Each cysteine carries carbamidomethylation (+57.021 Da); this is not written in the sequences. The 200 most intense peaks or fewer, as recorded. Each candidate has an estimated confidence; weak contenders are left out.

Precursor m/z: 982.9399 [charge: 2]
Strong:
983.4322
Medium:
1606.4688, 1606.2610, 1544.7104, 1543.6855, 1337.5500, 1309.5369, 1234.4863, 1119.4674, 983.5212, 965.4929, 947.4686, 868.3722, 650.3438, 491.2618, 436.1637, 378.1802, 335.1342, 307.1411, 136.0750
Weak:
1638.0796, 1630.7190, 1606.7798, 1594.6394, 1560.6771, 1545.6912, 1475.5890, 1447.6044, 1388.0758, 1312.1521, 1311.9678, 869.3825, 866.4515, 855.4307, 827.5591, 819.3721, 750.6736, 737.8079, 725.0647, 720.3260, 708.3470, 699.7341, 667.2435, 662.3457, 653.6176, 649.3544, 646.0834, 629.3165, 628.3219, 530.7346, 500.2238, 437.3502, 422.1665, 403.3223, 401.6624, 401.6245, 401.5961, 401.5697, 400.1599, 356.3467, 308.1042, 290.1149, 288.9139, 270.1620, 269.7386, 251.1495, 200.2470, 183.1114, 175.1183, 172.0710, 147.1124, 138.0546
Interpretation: NGYSPVLDCHTAHIACK, carrying a sodium ion in place of a proton (+21.982 Da) at an undetermined site, 90%
Protein: Elongation factor 1-alpha (G4VAD2)
Location: 359-375
Organism: Schistosoma mansoni
Neutral mass: 1963.865 Da
Annotated peaks:
y3: 378.1802
imm(Y): 136.0750
b8: 868.3722
y13: 1543.6855
b3: 335.1342
y2: 307.1411
y4: 491.2618
b12: 1337.5500
y10: 1234.4863
y1: 147.1124
y5: 628.3219
y14: 1630.7190
b2: 172.0710
b13^2: 737.8079
y2-17: 290.1149
b8 isotope: 869.3825
b4: 422.1665

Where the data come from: The sample was taken from Schistosoma mansoni. The sample: material: esophageal fragment; time: adult, 45 days after mouse infection. Enzymatic digestion was performed using trypsin.